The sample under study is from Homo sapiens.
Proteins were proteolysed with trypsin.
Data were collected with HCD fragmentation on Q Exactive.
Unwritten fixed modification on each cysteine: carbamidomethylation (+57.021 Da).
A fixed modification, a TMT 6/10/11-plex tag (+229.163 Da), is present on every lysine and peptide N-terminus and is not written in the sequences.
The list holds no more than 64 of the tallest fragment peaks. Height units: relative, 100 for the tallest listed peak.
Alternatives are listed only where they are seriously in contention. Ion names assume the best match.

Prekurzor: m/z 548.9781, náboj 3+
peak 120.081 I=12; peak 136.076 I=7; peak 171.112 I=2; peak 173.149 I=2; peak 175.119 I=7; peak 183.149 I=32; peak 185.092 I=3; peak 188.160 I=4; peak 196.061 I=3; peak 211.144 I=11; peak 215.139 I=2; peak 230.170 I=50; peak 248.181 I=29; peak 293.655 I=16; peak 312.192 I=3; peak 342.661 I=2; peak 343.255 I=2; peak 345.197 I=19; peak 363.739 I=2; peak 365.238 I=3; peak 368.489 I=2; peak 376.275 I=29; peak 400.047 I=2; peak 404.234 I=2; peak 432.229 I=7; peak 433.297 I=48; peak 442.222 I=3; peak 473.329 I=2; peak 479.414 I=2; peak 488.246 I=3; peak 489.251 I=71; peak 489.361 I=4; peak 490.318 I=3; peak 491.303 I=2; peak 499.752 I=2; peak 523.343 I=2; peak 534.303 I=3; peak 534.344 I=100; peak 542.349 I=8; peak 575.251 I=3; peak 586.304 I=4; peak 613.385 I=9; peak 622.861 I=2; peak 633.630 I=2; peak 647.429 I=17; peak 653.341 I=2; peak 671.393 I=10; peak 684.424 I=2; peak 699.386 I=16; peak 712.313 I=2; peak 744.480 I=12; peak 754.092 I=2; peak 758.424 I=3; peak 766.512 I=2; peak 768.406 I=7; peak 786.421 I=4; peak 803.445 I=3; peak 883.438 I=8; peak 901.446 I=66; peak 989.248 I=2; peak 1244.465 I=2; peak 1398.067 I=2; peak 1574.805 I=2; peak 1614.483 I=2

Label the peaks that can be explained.
183.15 → internal PL-CO
211.14 → internal PL
215.14 → internal IT
230.17 → tag ion
312.19 → internal PIT
345.20 → b1
363.74 → y5-H2O^2
376.28 → y1
404.23 → a2
432.23 → b2
433.30 → y2
489.25 → b3
534.34 → y3
586.30 → b4
647.43 → y4
671.39 → a5
699.39 → b5
744.48 → y5
758.42 → a6
768.41 → b6-H2O
786.42 → b6
883.44 → b7-H2O
901.45 → b7

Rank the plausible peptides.
DSGPLSDPITGK 99%